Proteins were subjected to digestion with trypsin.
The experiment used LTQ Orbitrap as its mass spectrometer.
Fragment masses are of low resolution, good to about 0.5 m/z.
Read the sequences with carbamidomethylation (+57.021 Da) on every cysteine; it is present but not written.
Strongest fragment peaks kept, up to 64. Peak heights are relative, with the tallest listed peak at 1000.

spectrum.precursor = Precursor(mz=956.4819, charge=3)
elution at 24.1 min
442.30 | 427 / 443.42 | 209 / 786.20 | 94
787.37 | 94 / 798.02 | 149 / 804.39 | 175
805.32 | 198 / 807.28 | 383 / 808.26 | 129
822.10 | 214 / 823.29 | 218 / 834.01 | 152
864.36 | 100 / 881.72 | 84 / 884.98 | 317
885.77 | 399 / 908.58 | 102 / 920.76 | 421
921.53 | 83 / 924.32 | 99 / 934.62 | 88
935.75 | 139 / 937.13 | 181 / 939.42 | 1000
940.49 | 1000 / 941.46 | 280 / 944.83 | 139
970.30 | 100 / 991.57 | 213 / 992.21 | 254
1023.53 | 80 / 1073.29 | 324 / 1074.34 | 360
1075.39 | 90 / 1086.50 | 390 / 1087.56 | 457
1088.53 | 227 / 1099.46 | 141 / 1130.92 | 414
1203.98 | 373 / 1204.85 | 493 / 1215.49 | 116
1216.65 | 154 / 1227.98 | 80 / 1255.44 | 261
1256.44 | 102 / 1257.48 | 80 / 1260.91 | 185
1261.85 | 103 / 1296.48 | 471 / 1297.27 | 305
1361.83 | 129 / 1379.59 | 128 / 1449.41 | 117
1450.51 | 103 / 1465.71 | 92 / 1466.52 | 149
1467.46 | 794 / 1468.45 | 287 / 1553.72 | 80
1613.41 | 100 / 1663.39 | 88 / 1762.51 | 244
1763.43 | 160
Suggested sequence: FEALM[Oxidation]DYAAARPEIAQDPVFQLVEK, 90%
Modified residues: oxidation on M5 | Formula: C130H199N31O40S | Explained intensity: 34% | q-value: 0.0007 | Source protein: Citrate synthase (LEL_09272, A0A168D0X9) | Position in protein: 363-387 | Measured neutral mass: 2866.424 Da
Annotation:
939.42: b8-H2O
1296.48: y23++ or b23++
920.76: y16++
1130.92: y20++
807.28: y14++
1203.98: y21++
1074.34: y9
1073.29: y19++
884.98: y15++
1255.44: b11
991.57: y18++
1260.91: y22++
798.02: b14++ or y14-H2O++
1099.46: b10
1256.44: b11 13C
1075.39: y9 13C